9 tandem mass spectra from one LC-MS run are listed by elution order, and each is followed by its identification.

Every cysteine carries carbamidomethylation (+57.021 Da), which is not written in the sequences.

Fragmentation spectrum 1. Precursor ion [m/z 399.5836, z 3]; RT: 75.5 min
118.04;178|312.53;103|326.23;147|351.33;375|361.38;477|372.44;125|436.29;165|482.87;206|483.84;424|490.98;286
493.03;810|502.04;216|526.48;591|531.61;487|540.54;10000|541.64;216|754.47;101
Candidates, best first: {"DPLKVVRTGLV": "firm, 99%"}
Error: +0.1 ppm | Matched intensity: 78% | Cleavages seen: 4 of 10 | From protein: Heat shock protein 60, mitochondrial (hsp60, Q09864) | Species: Schizosaccharomyces pombe | Precursor neutral mass: 1195.729 Da
Ions assigned:
ion	m/z
y(1)	118.04
b(3)	326.23
y(10)³⁺	361.38
y(9)²⁺	493.03
b(10)²⁺	540.54

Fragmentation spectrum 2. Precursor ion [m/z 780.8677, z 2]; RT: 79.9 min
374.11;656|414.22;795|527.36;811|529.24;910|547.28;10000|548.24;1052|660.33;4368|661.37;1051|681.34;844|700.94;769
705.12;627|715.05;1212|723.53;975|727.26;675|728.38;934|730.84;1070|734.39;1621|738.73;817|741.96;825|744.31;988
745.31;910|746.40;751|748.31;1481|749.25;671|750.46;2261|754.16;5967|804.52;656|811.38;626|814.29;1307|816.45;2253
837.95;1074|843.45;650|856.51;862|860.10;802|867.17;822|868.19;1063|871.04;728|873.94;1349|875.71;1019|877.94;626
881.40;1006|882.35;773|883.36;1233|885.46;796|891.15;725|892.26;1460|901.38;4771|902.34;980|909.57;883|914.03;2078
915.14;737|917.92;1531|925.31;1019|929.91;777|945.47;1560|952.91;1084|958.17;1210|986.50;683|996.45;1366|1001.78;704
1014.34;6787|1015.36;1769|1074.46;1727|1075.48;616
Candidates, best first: {"DEEIEEGVLPTSKD": "firm, 99%"}
Error: +0.4 ppm | Matched intensity: 47% | Cleavages seen: 7 of 13 | From protein: Protein rer1 (rer1, Q10358) | Species: Schizosaccharomyces pombe | Precursor neutral mass: 1559.721 Da
Ions assigned:
ion	m/z
b(3)	374.11
y(5)	547.28
y(5) iso1	548.24
y(6)	660.33
y(6) iso1	661.37
y(13)²⁺	723.53
b(6)-H2O	727.26
b(6)	745.31
y(8)	816.45
b(8)-H2O	883.36
b(8)	901.38
b(8) iso1	902.34
y(9)	945.47
a(9)	986.50
b(9)-H2O	996.45
b(9)	1014.34
b(9) iso1	1015.36
y(10)	1074.46
y(10) iso1	1075.48

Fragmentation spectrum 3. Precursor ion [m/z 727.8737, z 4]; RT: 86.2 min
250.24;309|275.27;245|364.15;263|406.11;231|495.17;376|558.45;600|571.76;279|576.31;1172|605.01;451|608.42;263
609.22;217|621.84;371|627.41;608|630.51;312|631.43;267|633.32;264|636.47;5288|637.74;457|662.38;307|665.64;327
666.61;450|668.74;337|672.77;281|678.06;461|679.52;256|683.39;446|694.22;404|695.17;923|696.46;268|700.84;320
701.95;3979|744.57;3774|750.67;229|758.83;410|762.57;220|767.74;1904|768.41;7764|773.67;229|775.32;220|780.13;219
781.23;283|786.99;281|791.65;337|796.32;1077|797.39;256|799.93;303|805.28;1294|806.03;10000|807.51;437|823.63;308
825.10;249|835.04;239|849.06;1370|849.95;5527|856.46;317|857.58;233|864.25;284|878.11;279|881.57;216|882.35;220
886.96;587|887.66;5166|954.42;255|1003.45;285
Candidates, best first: {"[+42.0106]-SRGRGAASGTKYRMTLGLPVQAIMNCA": "good, 90%"}
Error: +0.9 ppm | Matched intensity: 14% | Cleavages seen: 6 of 26 | From protein: Large ribosomal subunit protein uL14A (rpl2301, P0CT60) | Species: Schizosaccharomyces pombe | Precursor neutral mass: 2907.466 Da
Ions assigned:
ion	m/z
y(3)	364.15
y(4)	495.17
y(5)	608.42
b(6)	627.41
b(18)³⁺	636.47
b(22)³⁺ or b(8)-H2O	767.74
y(7)	807.51
y(9)	1003.45

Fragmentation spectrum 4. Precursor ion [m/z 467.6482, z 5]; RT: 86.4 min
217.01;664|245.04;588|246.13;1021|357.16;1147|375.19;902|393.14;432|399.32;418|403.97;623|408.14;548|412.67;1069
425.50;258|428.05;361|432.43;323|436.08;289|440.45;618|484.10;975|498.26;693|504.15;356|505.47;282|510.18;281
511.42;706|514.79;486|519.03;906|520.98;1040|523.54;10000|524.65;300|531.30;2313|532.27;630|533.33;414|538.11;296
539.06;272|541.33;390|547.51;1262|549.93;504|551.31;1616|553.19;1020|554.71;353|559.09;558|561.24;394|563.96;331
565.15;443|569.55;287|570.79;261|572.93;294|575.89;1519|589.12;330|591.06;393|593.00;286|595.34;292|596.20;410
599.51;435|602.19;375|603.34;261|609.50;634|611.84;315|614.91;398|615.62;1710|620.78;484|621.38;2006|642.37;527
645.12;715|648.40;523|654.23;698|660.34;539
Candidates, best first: {"DETGHIKLFNKFPFEGVEVK": "firm, 99%"}
Error: -0.4 ppm | Matched intensity: 14% | Cleavages seen: 5 of 19 | From protein: Small ribosomal subunit protein uS7B (rps502, Q9P3T6) | Species: Schizosaccharomyces pombe | Precursor neutral mass: 2333.205 Da
Ions assigned:
ion	m/z
b(2)	245.04
y(2)	246.13
y(3)-H2O	357.16
y(3)	375.19
y(5)	531.30
y(5) iso1	532.27
y(6)	660.34

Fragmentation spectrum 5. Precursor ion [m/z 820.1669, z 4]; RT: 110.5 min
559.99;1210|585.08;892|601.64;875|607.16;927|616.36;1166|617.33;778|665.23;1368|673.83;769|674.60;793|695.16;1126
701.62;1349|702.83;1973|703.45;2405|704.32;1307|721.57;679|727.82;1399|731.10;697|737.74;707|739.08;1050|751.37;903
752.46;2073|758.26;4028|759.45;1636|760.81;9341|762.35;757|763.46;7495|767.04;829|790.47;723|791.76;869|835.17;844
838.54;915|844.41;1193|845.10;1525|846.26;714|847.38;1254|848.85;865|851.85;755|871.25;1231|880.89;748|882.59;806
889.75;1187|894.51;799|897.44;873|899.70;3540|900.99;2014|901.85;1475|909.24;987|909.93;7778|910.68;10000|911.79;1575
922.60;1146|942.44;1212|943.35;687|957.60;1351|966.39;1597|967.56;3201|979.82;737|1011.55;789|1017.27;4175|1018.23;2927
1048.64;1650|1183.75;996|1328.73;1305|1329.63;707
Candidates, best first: {"DLPQNGKVMAEYIWIDGFNHLRSKTMTL": "good, 90%"}
Error: -1.2 ppm | Matched intensity: 25% | Cleavages seen: 7 of 27 | From protein: Glutamine synthetase (gln1, Q09179) | Species: Schizosaccharomyces pombe | Precursor neutral mass: 3276.638 Da
Ions assigned:
ion	m/z
y(15)³⁺ or b(6)-H2O	607.16
b(12)²⁺	673.83
y(11)²⁺	674.60
y(12)²⁺	702.83
y(13)²⁺	760.81
y(15)²⁺	909.93
y(24)³⁺	942.44
y(26)³⁺	1017.27
b(11) or y(10)-NH3	1183.75

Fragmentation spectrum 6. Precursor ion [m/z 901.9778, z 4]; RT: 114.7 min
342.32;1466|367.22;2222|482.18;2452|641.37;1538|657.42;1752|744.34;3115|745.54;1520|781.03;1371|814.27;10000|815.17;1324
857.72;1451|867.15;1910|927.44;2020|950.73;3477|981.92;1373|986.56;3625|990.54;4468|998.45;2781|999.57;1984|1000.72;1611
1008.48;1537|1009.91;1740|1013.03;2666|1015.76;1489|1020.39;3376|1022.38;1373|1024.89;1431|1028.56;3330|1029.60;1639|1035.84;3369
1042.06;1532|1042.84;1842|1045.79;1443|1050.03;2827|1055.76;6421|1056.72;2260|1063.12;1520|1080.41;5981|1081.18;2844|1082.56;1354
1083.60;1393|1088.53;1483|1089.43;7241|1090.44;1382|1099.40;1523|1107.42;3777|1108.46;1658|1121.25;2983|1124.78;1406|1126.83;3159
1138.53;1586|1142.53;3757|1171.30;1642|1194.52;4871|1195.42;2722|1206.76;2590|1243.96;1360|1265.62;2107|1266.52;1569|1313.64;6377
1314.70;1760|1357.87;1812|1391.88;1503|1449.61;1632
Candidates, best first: {"DLIVEAINKAGYEGKIKIGLDVASSEFYVDGKY": "firm, 99%"}
Error: +3.0 ppm | Matched intensity: 35% | Cleavages seen: 11 of 32 | From protein: Enolase 1-1 (eno101, P40370) | Species: Schizosaccharomyces pombe | Precursor neutral mass: 3603.882 Da
Ions assigned:
ion	m/z
y(3)	367.22
y(4)	482.18
b(6)	641.37
y(6)	744.34
y(6) iso1	745.54
b(22)³⁺	781.03
y(8)	1020.39
y(29)³⁺	1055.76
b(30)³⁺	1080.41
y(9)-H2O	1089.43
y(9)	1107.42
y(9) iso1	1108.46
b(21)²⁺	1121.25
y(10)	1194.52
y(10) iso1	1195.42
y(11)	1265.62
y(11) iso1	1266.52
b(26)²⁺	1357.87

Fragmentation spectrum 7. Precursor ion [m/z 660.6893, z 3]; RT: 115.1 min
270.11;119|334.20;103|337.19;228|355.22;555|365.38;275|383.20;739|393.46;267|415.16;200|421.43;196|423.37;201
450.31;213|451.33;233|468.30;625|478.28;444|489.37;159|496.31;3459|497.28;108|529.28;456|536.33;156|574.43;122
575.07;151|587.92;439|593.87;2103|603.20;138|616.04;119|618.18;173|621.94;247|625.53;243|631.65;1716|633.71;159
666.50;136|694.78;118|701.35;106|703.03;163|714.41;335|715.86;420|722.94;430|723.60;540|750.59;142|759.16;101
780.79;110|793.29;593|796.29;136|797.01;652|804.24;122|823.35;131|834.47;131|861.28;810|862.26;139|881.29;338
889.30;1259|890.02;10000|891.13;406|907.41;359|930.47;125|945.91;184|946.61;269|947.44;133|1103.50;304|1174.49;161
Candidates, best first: {"DIKQASNFLRGTIFEGLA": "good, 90%"}
Error: -0.8 ppm | Matched intensity: 9% | Cleavages seen: 3 of 17 | From protein: Sulfite reductase [NADPH] subunit beta (sir1, Q1K9C2) | Species: Schizosaccharomyces pombe | Precursor neutral mass: 1979.046 Da
Ions assigned:
ion	m/z
b(4)-NH3	468.30
b(13)²⁺	722.94
b(15)²⁺	861.28
b(16)²⁺	889.30

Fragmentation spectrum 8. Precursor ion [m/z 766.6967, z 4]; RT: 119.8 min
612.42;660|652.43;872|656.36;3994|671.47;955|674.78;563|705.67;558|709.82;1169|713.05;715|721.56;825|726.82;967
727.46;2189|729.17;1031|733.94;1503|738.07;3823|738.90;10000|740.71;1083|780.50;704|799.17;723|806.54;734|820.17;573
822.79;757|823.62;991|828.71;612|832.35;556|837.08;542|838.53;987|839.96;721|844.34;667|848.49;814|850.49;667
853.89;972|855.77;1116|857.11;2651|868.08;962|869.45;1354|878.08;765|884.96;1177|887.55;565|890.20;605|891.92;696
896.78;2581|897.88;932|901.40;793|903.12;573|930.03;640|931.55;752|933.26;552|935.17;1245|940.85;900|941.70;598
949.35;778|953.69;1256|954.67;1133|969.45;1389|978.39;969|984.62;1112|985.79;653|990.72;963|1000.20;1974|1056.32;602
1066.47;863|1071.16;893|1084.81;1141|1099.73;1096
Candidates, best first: {"DARASLLTGVDTLARAVSVTLGPKGRNVLI": "firm, 99%"}
Error: +0.4 ppm | Matched intensity: 17% | Cleavages seen: 7 of 29 | From protein: Heat shock protein 60, mitochondrial (hsp60, Q09864) | Species: Schizosaccharomyces pombe | Precursor neutral mass: 3062.758 Da
Ions assigned:
ion	m/z
y(6)	671.47
b(7)	727.46
b(16)²⁺	806.54
y(8)	896.78
y(8) iso1	897.88
y(9)	953.69
b(10)	984.62
b(10) iso1	985.79
b(21)²⁺	1056.32
b(22)²⁺	1084.81
b(11)	1099.73

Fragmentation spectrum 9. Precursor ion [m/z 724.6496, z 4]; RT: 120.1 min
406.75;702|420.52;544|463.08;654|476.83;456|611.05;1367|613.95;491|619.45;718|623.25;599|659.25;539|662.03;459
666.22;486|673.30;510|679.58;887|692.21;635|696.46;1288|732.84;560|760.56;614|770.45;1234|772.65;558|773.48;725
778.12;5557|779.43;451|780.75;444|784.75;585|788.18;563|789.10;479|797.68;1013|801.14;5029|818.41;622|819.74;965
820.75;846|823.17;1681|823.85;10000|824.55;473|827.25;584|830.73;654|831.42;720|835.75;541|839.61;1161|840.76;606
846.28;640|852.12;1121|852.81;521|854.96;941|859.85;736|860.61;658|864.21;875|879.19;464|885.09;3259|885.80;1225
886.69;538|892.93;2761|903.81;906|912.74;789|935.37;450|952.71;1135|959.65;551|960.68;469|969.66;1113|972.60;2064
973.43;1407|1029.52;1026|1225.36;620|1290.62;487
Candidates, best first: {"DKVNRLIICGGMAFTFLKVLNGMKIG": "firm, 99%"}
Error: -0.1 ppm | Matched intensity: 24% | Cleavages seen: 11 of 25 | From protein: Phosphoglycerate kinase (pgk1, O60101) | Species: Schizosaccharomyces pombe | Precursor neutral mass: 2894.569 Da
Ions assigned:
ion	m/z
y(6)	619.45
b(12)²⁺	679.58
y(8)	831.42
y(15)²⁺	835.75
b(7)	839.61
b(7) iso1	840.76
y(23)³⁺	852.12
y(16)²⁺	864.21
y(24)³⁺	885.09
y(17)²⁺	892.93
b(8)	952.71
y(9)	959.65
y(18)²⁺	972.60
y(19)²⁺	1029.52

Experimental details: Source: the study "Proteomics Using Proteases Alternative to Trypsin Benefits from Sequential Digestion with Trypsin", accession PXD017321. Species sampled: Schizosaccharomyces pombe OY26. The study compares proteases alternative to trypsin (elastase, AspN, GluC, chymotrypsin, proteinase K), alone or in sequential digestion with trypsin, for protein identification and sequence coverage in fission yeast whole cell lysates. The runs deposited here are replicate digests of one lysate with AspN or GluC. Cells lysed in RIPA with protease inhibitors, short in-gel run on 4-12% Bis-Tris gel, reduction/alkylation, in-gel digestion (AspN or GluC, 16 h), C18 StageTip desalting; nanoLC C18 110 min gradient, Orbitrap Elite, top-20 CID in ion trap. Sample conditions: strain: oy26; material: whole cell lysate; extract: in-gel digest with AspN. The digestion used Asp-N. Spectra were recorded on LTQ Orbitrap Elite using CID fragmentation. Fragment masses are of low resolution, good to about 0.5 m/z.